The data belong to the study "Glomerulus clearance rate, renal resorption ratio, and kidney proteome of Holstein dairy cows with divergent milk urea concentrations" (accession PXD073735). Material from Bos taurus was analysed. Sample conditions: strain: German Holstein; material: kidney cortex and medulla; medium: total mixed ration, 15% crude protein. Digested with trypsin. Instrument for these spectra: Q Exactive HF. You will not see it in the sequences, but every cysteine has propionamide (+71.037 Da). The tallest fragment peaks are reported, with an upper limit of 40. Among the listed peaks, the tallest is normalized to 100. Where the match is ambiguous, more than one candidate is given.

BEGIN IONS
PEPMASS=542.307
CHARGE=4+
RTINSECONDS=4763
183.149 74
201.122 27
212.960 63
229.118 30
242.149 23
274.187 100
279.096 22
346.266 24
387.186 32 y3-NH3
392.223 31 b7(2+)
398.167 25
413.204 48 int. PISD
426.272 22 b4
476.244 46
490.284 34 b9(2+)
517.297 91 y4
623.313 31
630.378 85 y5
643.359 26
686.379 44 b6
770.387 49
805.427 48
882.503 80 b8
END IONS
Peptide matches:
1. SPLKPYPVPISDEILIQEK: 90%
Theoretical neutral mass: 2165.1984 Da
Explained intensity: 44%
Cleavages seen: 7 of 18
Protein: Isoleucine--tRNA ligase, cytoplasmic (IARS1, A0AAA9TK25)
Protein positions: 1055-1073
Protein's organism: Bos taurus
Observed mass: 2165.199 Da